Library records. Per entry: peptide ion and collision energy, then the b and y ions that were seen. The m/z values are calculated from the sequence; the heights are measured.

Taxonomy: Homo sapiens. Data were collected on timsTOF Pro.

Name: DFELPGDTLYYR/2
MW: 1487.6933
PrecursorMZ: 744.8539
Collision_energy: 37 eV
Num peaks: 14
263.10 36 b2
392.15 60 b3
501.25 49 y3
505.23 45 b4
602.28 64 b5
614.33 41 y4
715.38 68 y5
774.33 38 b7
830.40 49 y6
875.38 26 b8
887.43 44 y7
984.48 100 y8
1097.56 30 y9
1226.61 28 y10

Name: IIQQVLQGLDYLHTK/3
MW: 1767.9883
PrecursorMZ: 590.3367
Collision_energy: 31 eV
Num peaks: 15
355.23 24 b3
385.22 100 y3
483.29 60 b4
498.30 18 y4
582.36 36 b5
594.32 24 y10(2+)
661.37 22 y5
695.45 10 b6
771.92 27 y13(2+)
776.39 15 y6
823.50 13 b7
880.53 30 b8
946.50 9 y8
1074.56 27 y9
1187.64 30 y10

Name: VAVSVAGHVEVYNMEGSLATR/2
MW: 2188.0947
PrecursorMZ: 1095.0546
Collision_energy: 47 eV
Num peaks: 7
357.21 80 b4
527.32 75 b6
604.34 70 y6
820.47 74 b9
949.51 70 b10
1048.58 50 b11
1141.53 100 y10

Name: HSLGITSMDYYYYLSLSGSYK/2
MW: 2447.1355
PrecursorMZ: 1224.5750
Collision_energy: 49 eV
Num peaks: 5
397.21 100 y3
508.29 83 b5
541.26 68 y5
827.41 12 b8
1017.53 70 y9